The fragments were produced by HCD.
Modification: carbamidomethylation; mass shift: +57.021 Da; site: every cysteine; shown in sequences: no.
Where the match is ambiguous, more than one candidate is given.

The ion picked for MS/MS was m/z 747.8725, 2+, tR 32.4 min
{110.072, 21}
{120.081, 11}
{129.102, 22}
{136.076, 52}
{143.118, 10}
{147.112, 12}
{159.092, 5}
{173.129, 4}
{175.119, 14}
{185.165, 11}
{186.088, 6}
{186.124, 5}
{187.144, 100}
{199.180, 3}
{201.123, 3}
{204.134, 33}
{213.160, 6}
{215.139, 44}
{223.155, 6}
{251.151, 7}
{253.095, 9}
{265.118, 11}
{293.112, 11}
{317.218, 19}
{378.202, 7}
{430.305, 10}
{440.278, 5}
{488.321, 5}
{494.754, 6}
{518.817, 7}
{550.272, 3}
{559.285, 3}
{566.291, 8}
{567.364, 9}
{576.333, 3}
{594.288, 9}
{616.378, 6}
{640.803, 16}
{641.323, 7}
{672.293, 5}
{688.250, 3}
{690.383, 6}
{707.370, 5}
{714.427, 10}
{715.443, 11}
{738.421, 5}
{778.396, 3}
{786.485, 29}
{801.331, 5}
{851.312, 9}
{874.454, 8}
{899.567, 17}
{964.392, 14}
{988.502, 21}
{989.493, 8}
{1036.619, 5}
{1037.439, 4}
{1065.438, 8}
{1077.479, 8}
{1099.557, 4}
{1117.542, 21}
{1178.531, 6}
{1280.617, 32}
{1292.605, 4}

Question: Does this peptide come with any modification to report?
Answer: No.

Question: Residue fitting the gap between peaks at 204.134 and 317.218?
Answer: Peak-to-peak difference 113.084; matches leucine or isoleucine (L/I), residue mass 113.084.

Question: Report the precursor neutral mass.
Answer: With 1.00728 as the proton mass, (m/z − 1.00728) × 2 = 1493.730 Da.

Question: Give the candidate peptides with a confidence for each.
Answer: TLYENCFHILGK (confident)

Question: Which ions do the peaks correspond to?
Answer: 110.07 immonium H, 120.08 immonium F, 129.10 y1-H2O, 136.08 immonium Y, 147.11 y1, 186.12 y2-H2O, 187.14 a2, 204.13 y2, 215.14 b2, 223.16 int HI-CO, 251.15 int HI, 265.12 int YE-CO, 293.11 int YE, 317.22 y3, 378.20 b3, 430.31 y4, 494.75 y8 2+, 550.27 y9-H2O 2+, 559.29 y9 2+, 567.36 y5, 640.80 y10 2+, 714.43 y6, 874.45 y7, 988.50 y8, 1065.44 b8, 1117.54 y9, 1178.53 b9, 1280.62 y10

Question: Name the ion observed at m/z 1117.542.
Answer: m/z 1117.542 corresponds to y9, i.e. the last 9 residues (ENCFHILGK), charge 1+.

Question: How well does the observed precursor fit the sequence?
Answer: The theoretical value, m/z 747.8741, yields a relative error of -2.2 ppm.

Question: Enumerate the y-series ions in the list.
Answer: y1, y2, y3, y4, y5, y6, y7, y8, y9 and y10.

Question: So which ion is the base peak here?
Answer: The ion a2 gives the peak at m/z 187.144; it corresponds to the first 2 residues (TL), charge 1+, minus CO.